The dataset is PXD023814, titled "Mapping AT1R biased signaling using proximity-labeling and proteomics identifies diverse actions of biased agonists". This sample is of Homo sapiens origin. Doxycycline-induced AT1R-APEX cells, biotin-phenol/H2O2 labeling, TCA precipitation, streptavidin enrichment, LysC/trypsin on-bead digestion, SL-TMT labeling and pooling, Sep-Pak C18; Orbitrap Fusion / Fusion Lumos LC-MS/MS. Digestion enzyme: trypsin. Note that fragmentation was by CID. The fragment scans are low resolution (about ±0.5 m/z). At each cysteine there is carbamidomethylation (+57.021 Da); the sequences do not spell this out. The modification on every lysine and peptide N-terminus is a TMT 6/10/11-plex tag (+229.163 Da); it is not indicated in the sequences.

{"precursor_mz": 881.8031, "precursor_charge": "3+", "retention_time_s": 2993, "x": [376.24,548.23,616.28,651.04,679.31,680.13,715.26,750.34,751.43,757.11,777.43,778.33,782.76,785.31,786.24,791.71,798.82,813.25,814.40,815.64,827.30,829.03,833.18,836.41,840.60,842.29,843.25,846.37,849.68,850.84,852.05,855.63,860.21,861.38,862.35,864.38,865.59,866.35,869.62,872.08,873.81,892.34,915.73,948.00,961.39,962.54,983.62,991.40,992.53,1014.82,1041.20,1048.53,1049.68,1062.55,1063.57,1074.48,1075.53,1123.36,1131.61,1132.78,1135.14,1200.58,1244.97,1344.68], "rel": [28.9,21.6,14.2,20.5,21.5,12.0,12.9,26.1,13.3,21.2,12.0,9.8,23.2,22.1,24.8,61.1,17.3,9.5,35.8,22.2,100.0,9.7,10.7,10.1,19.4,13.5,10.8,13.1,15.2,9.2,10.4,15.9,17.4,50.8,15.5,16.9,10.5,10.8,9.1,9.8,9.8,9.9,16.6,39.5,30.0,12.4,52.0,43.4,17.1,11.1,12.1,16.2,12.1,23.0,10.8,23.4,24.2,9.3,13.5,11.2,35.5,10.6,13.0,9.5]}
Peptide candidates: {"AAEDVVFIGPDTHAIQAMGDK": 0.99}
Chemical formula: C111[13C]8H189N27[15N]2O36S | Theoretical neutral mass: 2642.3780 Da | Mass error: +3.6 ppm | Bonds covered: 12 of 20 | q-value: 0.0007 | From protein: Propionyl-CoA carboxylase alpha chain, mitochondrial (PCCA, P05165) | Neutral mass: 2642.387 Da | Order taken from the database: A1-D4, P10-D11, T12-H13, I15-Q16, G19-D20
What each peak is: 376.24 y1+; 548.23 y3+; 616.28 b4+; 651.04 y10++; 679.31 y4+; 680.13 y4+ isotope; 715.26 b5+ or y18+++; 750.34 y5+; 751.43 y5+ isotope; 757.11 y12++; 785.31 y13++; 791.71 b13++; 814.40 b6+; 827.30 b14++; 861.38 y6-NH3+; 862.35 y6-NH3+ isotope; 915.73 y15++; 961.39 b7+; 962.54 b7+ isotope; 991.40 y7+; 992.53 y7+ isotope; 1014.82 y17++; 1048.53 b18++; 1062.55 y8+; 1063.57 y8+ isotope; 1074.48 b8+; 1131.61 b9+; 1132.78 b9+ isotope